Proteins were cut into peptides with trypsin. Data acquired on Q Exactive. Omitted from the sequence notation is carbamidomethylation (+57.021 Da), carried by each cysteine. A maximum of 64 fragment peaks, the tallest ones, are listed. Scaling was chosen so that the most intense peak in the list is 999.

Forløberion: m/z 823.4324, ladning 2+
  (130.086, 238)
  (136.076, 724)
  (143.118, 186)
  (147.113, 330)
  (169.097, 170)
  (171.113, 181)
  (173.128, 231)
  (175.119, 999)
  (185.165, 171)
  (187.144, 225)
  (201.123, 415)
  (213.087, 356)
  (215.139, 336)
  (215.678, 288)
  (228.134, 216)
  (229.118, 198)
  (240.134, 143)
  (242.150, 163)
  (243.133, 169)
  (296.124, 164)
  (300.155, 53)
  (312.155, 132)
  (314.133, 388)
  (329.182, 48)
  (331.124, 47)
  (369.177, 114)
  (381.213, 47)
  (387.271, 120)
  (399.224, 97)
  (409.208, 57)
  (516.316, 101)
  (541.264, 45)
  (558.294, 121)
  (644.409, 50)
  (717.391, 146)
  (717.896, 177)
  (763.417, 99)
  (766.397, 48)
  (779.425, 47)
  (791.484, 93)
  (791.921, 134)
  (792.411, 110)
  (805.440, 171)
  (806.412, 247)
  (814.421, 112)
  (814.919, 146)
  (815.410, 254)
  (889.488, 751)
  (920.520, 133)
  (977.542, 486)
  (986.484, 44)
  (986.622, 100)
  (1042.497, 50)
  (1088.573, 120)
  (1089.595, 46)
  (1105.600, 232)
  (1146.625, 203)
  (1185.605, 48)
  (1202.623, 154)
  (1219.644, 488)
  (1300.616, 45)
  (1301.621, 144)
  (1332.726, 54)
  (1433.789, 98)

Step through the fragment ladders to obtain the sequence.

The precursor, m/z 823.4324 with charge state 2+, has neutral mass 1644.850 Da.

The y ions, taken from the C-terminus, build up from water plus a proton (19.018):
y1 175.119: +156.101 = R
y3 387.271: +212.152 = maybe L/I + V; order not shown
y4 516.316: +129.045 = E
y5 644.409: +128.093 = K
y6 791.484: +147.075 = F
y7 920.520: +129.036 = E
y8 977.542: +57.022 = G
y9 1105.600: +128.058 = Q
y10 1219.644: +114.044 = N
y11 1332.726: +113.082 = L/I
From the last y ion up to MH+: 313.13 = a gap (residues unknown)

Series: b; read from: N-terminus; start: a proton (1.007):
b2 213.087: +212.080 = maybe D + P; order not shown
b3 314.133: +101.046 = T
b5 541.264: +227.131 = maybe A + R, or L/I + N, or Q + V; order not shown

Partial sequence: <gap 212.080>TLNQGEFKE<gap 212.152>R. Mass does not tell L from I, so L stands for either.

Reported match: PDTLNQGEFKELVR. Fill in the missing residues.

Gap 212.080 -> PD (212.080)
Gap 212.152 -> LV (212.152)
Whole peptide: calculated 1644.847 Da, measured 1644.850.

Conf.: 99%
Fragment ions:
y1: 175.12
y10: 1219.64
y8: 977.54
b3: 314.13
b2: 213.09
y9: 1105.60
y12++ iso1: 717.90
b3-H2O: 296.12
y10-NH3: 1202.62
y12++: 717.39
parent-NH3++: 814.92
y7: 920.52
y3: 387.27
y9-NH3: 1088.57
parent-H2O++: 814.42
y4: 516.32
y6: 791.48
b4-H2O: 409.21
y11: 1332.73
y5: 644.41
y13-NH3++: 766.40
internal TLN: 329.18
b5: 541.26